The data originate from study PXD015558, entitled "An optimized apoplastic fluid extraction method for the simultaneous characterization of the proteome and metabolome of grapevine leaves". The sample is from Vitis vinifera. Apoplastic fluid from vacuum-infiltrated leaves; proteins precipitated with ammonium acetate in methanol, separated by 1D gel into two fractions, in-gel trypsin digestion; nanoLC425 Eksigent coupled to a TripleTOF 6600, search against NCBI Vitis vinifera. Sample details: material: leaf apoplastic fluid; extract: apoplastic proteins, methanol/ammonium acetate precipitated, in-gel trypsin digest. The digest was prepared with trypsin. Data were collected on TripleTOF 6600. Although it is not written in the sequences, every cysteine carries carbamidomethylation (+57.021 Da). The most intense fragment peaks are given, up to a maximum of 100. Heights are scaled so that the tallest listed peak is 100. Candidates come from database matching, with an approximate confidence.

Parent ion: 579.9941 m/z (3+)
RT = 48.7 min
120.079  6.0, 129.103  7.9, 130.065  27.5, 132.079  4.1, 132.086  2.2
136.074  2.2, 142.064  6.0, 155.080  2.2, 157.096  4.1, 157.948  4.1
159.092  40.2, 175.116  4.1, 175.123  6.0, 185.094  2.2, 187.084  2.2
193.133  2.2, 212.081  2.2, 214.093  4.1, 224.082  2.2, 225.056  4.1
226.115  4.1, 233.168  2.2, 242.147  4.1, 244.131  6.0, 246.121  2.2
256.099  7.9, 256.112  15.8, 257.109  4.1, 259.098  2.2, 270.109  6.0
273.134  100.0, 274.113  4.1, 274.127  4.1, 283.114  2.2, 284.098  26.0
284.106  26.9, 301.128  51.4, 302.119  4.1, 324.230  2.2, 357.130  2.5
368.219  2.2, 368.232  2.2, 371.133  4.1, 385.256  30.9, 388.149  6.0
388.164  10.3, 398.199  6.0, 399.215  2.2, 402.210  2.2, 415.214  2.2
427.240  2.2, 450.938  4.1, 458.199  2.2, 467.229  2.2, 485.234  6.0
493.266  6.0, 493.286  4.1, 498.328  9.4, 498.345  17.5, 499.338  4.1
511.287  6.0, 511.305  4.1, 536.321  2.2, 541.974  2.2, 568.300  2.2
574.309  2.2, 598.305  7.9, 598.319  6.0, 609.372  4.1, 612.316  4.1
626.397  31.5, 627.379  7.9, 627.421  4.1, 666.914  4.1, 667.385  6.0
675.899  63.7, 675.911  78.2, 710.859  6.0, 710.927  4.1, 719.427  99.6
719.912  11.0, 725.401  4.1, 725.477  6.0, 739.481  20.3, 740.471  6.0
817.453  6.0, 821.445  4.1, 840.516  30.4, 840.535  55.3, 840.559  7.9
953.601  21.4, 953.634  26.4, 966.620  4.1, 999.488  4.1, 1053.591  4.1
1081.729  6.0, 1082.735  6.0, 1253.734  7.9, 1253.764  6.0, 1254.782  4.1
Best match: NWSPGDKLTLQLPIR 0.99
PTMs: none
Theoretical neutral mass: 1736.9574 Da
Precursor mass error: +1.8 ppm
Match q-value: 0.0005
Neutral mass: 1736.960 Da
Interpreted peaks:
273.134 a2
719.427 y13++
675.911 y12++
840.535 y7
301.128 b2
159.092 W immonium
626.397 y5
385.256 y3
284.106 b2-NH3
953.601 y8
739.481 y6
498.345 y4
388.164 b3
627.379 y11++
244.131 int(DK)
270.109 int(PGD)
398.199 int(PGDK)
511.287 int(PGDKL)
667.385 y12-NH3++
1081.729 y9
1082.735 y9 isotope
1253.764 y11
157.096 int(SP-CO)
175.116 y1
242.147 int(LQ)
371.133 b3-NH3
450.938 y12+++
609.372 y5-NH3
612.316 b11-NH3++
666.914 y12-H2O++
710.927 y13-NH3++
999.488 b9
1254.782 y11 isotope
155.080 int(PG)
185.094 int(SP)
193.133 y3++
283.114 b2-H2O
324.230 int(LPI)
368.232 y3-NH3
541.974 y14+++
574.309 precursor-NH3+++